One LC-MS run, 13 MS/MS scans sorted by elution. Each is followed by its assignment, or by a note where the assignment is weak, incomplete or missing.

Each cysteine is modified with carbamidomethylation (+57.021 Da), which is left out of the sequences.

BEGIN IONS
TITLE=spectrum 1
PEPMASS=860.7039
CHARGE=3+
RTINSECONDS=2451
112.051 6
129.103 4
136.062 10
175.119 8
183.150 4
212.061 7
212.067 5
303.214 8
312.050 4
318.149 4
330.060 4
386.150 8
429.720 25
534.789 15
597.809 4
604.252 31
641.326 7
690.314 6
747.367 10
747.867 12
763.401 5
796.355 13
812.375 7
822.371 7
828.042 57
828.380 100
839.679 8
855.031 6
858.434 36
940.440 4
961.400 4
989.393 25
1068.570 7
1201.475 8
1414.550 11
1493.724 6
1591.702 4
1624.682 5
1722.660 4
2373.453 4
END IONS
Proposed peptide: RSEACPCQPDSGS(ph)PLPAEEEKR (confidence 0.85)
Calculated monoisotopic mass: 2579.0782 Da
Intensity explained: 83%
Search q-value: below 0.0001
Protein's organism: Homo sapiens
Peak assignments: 175.119 -> y1, 303.214 -> y2, 858.434 -> y7, 429.720 -> y7²⁺, 1068.570 -> y9, 534.789 -> y9²⁺, 690.314 -> y12²⁺, 1591.702 -> y14, 796.355 -> y14²⁺, 604.252 -> b5, 989.393 -> b8, 1201.475 -> b10, 1722.660 -> b15, 597.809 -> y11-H3PO4²⁺, 641.326 -> y12-H3PO4²⁺, 1493.724 -> y14-H3PO4, 747.367 -> y14-H3PO4²⁺, 1414.550 -> b13-H3PO4, 1624.682 -> b15-H3PO4, 961.400 -> a8, 828.042 -> precursor-H3PO4³⁺, 855.031 -> precursor-NH3³⁺, 386.150 -> PCQ internal, 747.867 -> y14-H3PO4²⁺ M+1, 828.380 -> precursor-H3PO4³⁺ M+1

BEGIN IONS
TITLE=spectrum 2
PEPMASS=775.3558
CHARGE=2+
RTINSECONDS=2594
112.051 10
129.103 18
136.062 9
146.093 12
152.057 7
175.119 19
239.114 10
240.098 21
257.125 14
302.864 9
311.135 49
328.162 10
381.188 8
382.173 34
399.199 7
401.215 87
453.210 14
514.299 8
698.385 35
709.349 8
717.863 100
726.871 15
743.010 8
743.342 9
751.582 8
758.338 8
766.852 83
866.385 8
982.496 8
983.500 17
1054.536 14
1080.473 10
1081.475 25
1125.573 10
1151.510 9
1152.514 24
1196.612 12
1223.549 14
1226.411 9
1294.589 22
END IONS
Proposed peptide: QQAAASQS(ph)PSLPER (confidence 0.70); or QQAAAS(ph)QSPSLPER (confidence 0.25)
Localization is not certain.
Protein's organism: Homo sapiens
Peak assignments for the first candidate: 175.119 -> y1, 401.215 -> y3, 514.299 -> y4, 698.385 -> y6, 1080.473 -> y9, 1151.510 -> y10, 257.125 -> b2, 328.162 -> b3, 399.199 -> b4, 982.496 -> y9-H3PO4, 239.114 -> b2-H2O, 240.098 -> b2-NH3, 311.135 -> b3-NH3, 381.188 -> b4-H2O, 382.173 -> b4-NH3, 453.210 -> b5-NH3

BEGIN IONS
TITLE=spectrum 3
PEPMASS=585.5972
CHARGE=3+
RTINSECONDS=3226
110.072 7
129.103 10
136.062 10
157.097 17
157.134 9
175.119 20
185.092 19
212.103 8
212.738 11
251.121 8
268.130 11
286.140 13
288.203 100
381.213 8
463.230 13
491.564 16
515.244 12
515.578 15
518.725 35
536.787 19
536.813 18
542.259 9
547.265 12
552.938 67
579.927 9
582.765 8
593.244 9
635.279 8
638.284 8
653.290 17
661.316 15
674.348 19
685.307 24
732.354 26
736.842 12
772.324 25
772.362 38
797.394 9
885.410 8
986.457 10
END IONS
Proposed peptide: IAS(ph)KYDHQAEEDLR (confidence 0.99)
Calculated monoisotopic mass: 1753.7672 Da
Intensity explained: 52%
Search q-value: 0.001
Protein's organism: Homo sapiens
Peak assignments: 175.119 -> y1, 288.203 -> y2, 661.316 -> y5, 732.354 -> y6, 638.284 -> y10²⁺, 515.244 -> y4-NH3, 736.842 -> y12-H3PO4²⁺, 772.362 -> y13-H3PO4²⁺, 797.394 -> b7-H3PO4, 463.230 -> b8-H3PO4²⁺, 685.307 -> b12-H3PO4²⁺, 157.134 -> a2, 552.938 -> precursor-H3PO4³⁺, 579.927 -> precursor-NH3³⁺, 110.072 -> H immonium

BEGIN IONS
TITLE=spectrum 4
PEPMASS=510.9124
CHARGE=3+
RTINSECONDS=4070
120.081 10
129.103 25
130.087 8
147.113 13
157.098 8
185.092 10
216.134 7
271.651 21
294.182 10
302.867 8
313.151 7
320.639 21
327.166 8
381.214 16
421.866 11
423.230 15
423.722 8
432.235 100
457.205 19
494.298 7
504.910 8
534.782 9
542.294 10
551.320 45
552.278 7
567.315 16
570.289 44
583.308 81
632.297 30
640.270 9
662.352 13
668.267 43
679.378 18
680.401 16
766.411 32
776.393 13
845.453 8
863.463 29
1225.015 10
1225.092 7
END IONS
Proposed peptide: SKDS(ph)GLPSQGLSFK (confidence 0.80); or S(ph)KDSGLPSQGLSFK (confidence 0.15)
Localization is not certain.
Protein's organism: Homo sapiens
Peak assignments for the first candidate: 147.113 -> y1, 294.182 -> y2, 381.214 -> y3, 494.298 -> y4, 551.320 -> y5, 679.378 -> y6, 766.411 -> y7, 863.463 -> y8, 432.235 -> y8²⁺, 216.134 -> b2, 668.267 -> b6, 129.103 -> y1-H2O, 130.087 -> y1-NH3, 662.352 -> y6-NH3, 845.453 -> y8-H2O, 423.230 -> y8-H2O²⁺, 423.722 -> y8-NH3²⁺, 313.151 -> b3-H2O, 457.205 -> b5-H3PO4, 570.289 -> b6-H3PO4, 640.270 -> a6, 504.910 -> precursor-H2O³⁺, 157.098 -> PS-CO internal, 185.092 -> PS internal, 120.081 -> F immonium

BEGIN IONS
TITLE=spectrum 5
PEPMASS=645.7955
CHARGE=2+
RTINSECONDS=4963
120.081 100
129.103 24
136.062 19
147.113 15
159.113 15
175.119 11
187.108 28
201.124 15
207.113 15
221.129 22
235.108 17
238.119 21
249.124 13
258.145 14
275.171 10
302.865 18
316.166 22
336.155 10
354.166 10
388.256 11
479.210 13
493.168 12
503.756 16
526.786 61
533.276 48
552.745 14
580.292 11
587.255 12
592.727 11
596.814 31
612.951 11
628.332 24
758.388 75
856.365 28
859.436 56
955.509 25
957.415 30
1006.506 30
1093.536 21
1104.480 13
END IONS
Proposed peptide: VSFTGS(ph)VPTGMK (confidence 0.99)
Calculated monoisotopic mass: 1289.5727 Da
Intensity explained: 67%
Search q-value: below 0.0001
Protein's organism: Homo sapiens
Peak assignments: 147.113 -> y1, 533.276 -> y5, 856.365 -> y8, 957.415 -> y9, 479.210 -> y9²⁺, 1104.480 -> y10, 552.745 -> y10²⁺, 187.108 -> b2, 129.103 -> y1-H2O, 758.388 -> y8-H3PO4, 859.436 -> y9-H3PO4, 1006.506 -> y10-H3PO4, 503.756 -> y10-H3PO4²⁺, 1093.536 -> y11-H3PO4, 587.255 -> y11-H2O²⁺, 316.166 -> b3-H2O, 159.113 -> a2, 207.113 -> SF-CO internal, 221.129 -> FT-CO internal, 235.108 -> SF internal, 249.124 -> FT internal, 336.155 -> SFT internal, 120.081 -> F immonium

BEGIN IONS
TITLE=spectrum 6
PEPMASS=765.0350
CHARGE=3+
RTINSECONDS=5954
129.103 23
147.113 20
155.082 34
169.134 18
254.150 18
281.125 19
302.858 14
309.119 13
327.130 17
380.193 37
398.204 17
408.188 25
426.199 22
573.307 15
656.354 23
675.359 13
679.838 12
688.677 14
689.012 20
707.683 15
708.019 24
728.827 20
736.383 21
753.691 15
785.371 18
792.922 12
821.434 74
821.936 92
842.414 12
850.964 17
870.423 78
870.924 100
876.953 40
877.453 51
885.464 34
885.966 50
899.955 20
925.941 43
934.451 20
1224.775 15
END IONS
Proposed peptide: GDGPVQGIINFEQKES(ph)NGPVK (confidence 0.90)
Calculated monoisotopic mass: 2292.0787 Da
Intensity explained: 70%
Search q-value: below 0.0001
Protein's organism: Homo sapiens
Peak assignments: 147.113 -> y1, 728.827 -> y12²⁺, 785.371 -> y13²⁺, 870.423 -> y15²⁺, 934.451 -> y16²⁺, 688.677 -> y18³⁺, 707.683 -> y19³⁺, 327.130 -> b4, 426.199 -> b5, 129.103 -> y1-H2O, 679.838 -> y12-H3PO4²⁺, 736.383 -> y13-H3PO4²⁺, 792.922 -> y14-H3PO4²⁺, 821.434 -> y15-H3PO4²⁺, 885.464 -> y16-H3PO4²⁺, 925.941 -> y16-NH3²⁺, 309.119 -> b4-H2O, 408.188 -> b5-H2O, 398.204 -> a5, 254.150 -> GPV internal, 689.012 -> y18³⁺ M+1, 708.019 -> y19³⁺ M+1, 821.936 -> y15-H3PO4²⁺ M+1, 870.924 -> y15²⁺ M+1, 885.966 -> y16-H3PO4²⁺ M+1

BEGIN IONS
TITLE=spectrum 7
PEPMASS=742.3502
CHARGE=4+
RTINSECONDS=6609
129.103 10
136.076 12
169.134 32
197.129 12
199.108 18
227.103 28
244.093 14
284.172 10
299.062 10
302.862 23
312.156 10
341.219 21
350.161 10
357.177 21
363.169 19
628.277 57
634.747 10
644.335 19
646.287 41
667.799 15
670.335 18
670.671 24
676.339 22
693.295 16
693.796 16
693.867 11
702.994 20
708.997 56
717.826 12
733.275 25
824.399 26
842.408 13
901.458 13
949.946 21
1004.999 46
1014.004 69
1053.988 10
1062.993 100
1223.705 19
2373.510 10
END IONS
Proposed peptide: QDIMGTPVPETTLYHTFQQSS(ph)LQHK (confidence 0.35); or QDIMGTPVPETTLYHTFQQS(ph)SLQHK (confidence 0.30); or QDIMGTPVPETTLYHT(ph)FQQSSLQHK (confidence 0.10); or QDIMGTPVPETT(ph)LYHTFQQSSLQHK (confidence 0.05)
Localization is not certain.
Protein's organism: Homo sapiens
Peak assignments for the first candidate: 284.172 -> y2, 949.946 -> y15²⁺, 1062.993 -> y17²⁺, 708.997 -> y17³⁺, 244.093 -> b2, 357.177 -> b3, 646.287 -> b6, 842.408 -> b8, 129.103 -> y1-H2O, 1014.004 -> y17-H3PO4²⁺, 1053.988 -> y17-H2O²⁺, 628.277 -> b6-H2O, 824.399 -> b8-H2O, 169.134 -> PV-CO internal, 197.129 -> PV internal, 199.108 -> TP internal, 227.103 -> PE internal, 136.076 -> Y immonium

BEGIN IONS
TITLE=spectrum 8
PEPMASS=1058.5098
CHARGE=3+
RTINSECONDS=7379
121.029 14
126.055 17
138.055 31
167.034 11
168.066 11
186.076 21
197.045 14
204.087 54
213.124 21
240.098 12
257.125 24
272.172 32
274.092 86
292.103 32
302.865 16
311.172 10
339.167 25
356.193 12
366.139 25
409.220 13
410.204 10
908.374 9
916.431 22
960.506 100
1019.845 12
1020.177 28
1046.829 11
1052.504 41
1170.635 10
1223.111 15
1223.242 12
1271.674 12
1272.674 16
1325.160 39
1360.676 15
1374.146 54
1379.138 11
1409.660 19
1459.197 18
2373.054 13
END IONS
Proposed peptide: QQVAPTDDETGKELVLALYDYQEKS(ph)PR (confidence 0.60)
Peak assignments: 272.172 -> y2, 1374.146 -> y23²⁺, 1409.660 -> y24²⁺, 1459.197 -> y25²⁺, 257.125 -> b2, 356.193 -> b3, 1325.160 -> y23-H3PO4²⁺, 1360.676 -> y24-H3PO4²⁺, 240.098 -> b2-NH3, 339.167 -> b3-NH3, 409.220 -> b4-H2O, 410.204 -> b4-NH3, 1052.504 -> precursor-H2O³⁺

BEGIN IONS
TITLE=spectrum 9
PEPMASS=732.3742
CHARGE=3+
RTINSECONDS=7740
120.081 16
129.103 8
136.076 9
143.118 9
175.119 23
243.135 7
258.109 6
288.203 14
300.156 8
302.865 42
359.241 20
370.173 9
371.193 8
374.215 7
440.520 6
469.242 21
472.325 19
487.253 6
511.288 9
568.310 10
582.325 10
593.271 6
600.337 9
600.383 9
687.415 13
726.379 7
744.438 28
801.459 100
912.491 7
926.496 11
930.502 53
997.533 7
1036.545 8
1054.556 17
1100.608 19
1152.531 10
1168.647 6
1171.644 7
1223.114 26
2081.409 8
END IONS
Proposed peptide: AGSATVLS(ph)GSIAGLEGGSQLALR (confidence 0.80); or AGSATVLSGS(ph)IAGLEGGSQLALR (confidence 0.15)
Localization is not certain.
Protein's organism: Homo sapiens
Peak assignments for the first candidate: 175.119 -> y1, 288.203 -> y2, 359.241 -> y3, 472.325 -> y4, 600.383 -> y5, 687.415 -> y6, 744.438 -> y7, 801.459 -> y8, 930.502 -> y9, 1100.608 -> y11, 1171.644 -> y12, 487.253 -> b6, 600.337 -> b7, 1152.531 -> b13, 912.491 -> y9-H2O, 370.173 -> b5-H2O, 469.242 -> b6-H2O, 582.325 -> b7-H2O, 926.496 -> b11-H3PO4, 997.533 -> b12-H3PO4, 1054.556 -> b13-H3PO4, 243.135 -> LE internal, 300.156 -> GLE internal, 371.193 -> AGLE internal

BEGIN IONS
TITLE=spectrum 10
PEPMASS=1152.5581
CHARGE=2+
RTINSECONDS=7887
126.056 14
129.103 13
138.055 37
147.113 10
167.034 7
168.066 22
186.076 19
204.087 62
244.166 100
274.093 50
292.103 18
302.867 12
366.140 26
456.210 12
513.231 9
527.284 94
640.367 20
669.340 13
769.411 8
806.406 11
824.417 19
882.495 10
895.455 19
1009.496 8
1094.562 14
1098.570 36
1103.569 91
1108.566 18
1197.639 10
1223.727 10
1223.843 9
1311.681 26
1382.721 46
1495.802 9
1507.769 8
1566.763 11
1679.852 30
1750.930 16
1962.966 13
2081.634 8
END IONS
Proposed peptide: LS(ph)SGEGPTLANVSELELPADPK (confidence 0.50); or LSS(ph)GEGPTLANVSELELPADPK (confidence 0.45)
Localization is not certain.
Protein's organism: Homo sapiens
Peak assignments for the first candidate: 147.113 -> y1, 244.166 -> y2, 527.284 -> y5, 640.367 -> y6, 769.411 -> y7, 882.495 -> y8, 1098.570 -> y10, 1197.639 -> y11, 1311.681 -> y12, 1382.721 -> y13, 1495.802 -> y14, 1750.930 -> y17, 129.103 -> y1-H2O, 456.210 -> b5-H3PO4, 513.231 -> b6-H3PO4, 824.417 -> b9-H3PO4, 895.455 -> b10-H3PO4, 1009.496 -> b11-H3PO4, 1108.566 -> b12-H3PO4, 1566.763 -> b16-H3PO4, 1679.852 -> b17-H3PO4, 1962.966 -> b20-H3PO4, 1103.569 -> precursor-H3PO4²⁺

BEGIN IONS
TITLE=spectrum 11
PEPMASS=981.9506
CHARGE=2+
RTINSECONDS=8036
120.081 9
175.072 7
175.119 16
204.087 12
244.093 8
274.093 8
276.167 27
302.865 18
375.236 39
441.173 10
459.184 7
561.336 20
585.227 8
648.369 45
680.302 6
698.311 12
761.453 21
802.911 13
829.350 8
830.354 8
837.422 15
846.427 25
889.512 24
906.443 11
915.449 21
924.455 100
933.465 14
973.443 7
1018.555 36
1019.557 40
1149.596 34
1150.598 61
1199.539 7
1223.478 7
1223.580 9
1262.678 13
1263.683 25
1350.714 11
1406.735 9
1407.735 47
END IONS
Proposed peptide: SSSS(ph)QGSLMEQISSVVTR (confidence 0.50); or SSS(ph)SQGSLMEQISSVVTR (confidence 0.35)
Localization is not certain.
Protein's organism: Homo sapiens
Peak assignments for the first candidate: 175.119 -> y1, 276.167 -> y2, 375.236 -> y3, 561.336 -> y5, 648.369 -> y6, 761.453 -> y7, 889.512 -> y8, 1018.555 -> y9, 1149.596 -> y10, 1262.678 -> y11, 1406.735 -> y13, 175.072 -> b2, 244.093 -> b3-H2O, 459.184 -> b5-H3PO4, 973.443 -> precursor-NH3²⁺, 1019.557 -> y9 M+1

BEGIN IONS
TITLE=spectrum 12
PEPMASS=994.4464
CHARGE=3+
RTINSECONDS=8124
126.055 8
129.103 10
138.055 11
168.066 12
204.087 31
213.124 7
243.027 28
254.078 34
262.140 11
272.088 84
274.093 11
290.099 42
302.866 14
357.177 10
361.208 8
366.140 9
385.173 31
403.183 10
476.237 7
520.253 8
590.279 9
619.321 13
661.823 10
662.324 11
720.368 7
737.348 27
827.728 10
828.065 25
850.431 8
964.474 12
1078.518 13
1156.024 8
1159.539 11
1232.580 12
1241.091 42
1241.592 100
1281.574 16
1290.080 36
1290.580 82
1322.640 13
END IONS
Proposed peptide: DSSLPGDLHVTSGPES(ph)PFNNIFNDVDK (confidence 0.50); or DSSLPGDLHVTS(ph)GPESPFNNIFNDVDK (confidence 0.25); or DSSLPGDLHVT(ph)SGPESPFNNIFNDVDK (confidence 0.15)
Localization is not certain.
Protein's organism: Homo sapiens
Peak assignments for the first candidate: 262.140 -> y2, 361.208 -> y3, 476.237 -> y4, 590.279 -> y5, 737.348 -> y6, 850.431 -> y7, 964.474 -> y8, 1078.518 -> y9, 1322.640 -> y11, 661.823 -> y11²⁺, 1290.080 -> y23²⁺, 290.099 -> b3, 403.183 -> b4, 129.103 -> y1-H2O, 1241.091 -> y23-H3PO4²⁺, 1281.574 -> y23-NH3²⁺, 272.088 -> b3-H2O, 385.173 -> b4-H2O, 520.253 -> PGDLH internal, 619.321 -> PGDLHV internal, 662.324 -> y11²⁺ M+1, 1241.592 -> y23-H3PO4²⁺ M+1, 1290.580 -> y23²⁺ M+1

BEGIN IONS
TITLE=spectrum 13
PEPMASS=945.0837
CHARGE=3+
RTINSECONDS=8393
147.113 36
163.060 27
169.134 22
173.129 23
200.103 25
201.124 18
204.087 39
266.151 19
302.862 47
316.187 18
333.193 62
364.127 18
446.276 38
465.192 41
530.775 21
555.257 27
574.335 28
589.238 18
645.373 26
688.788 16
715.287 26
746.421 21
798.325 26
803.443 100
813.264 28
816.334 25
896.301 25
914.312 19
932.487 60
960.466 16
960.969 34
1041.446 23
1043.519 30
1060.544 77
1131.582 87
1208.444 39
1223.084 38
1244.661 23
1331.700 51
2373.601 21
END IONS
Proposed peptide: S(ph)PSGPFCTPQS(ph)PVSLAQEGTAQIWK (confidence 0.85); or SPS(ph)GPFCTPQS(ph)PVSLAQEGTAQIWK (confidence 0.10)
Localization is not certain.
Calculated monoisotopic mass: 2832.2231 Da
Intensity explained: 77%
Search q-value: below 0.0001
Protein's organism: Homo sapiens
Peak assignments for the first candidate: 147.113 -> y1, 333.193 -> y2, 446.276 -> y3, 574.335 -> y4, 645.373 -> y5, 746.421 -> y6, 803.443 -> y7, 932.487 -> y8, 1060.544 -> y9, 530.775 -> y9²⁺, 1131.582 -> y10, 1244.661 -> y11, 1331.700 -> y12, 960.466 -> y17²⁺, 813.264 -> b7, 914.312 -> b8, 1043.519 -> y9-NH3, 555.257 -> b6-H3PO4, 715.287 -> b7-H3PO4, 816.334 -> b8-H3PO4, 896.301 -> b8-H2O, 1041.446 -> b10-H3PO4, 1208.444 -> b11-H3PO4, 173.129 -> SL-CO internal, 200.103 -> AQ internal, 201.124 -> SL internal, 364.127 -> S(ph)PV internal, 589.238 -> PQS(ph)PV internal, 960.969 -> y17²⁺ M+1

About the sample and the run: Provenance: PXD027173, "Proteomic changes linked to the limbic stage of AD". The biological material was derived from Homo sapiens. Experimental condition: material: brain tissue, entorhinal cortex; clinical group: Alzheimer's disease (Braak stage III-IV); extract: Fe(III)-IMAC phosphopeptide enrichment. Protease used: trypsin. Instrument = Q Exactive HF; fragmentation = HCD.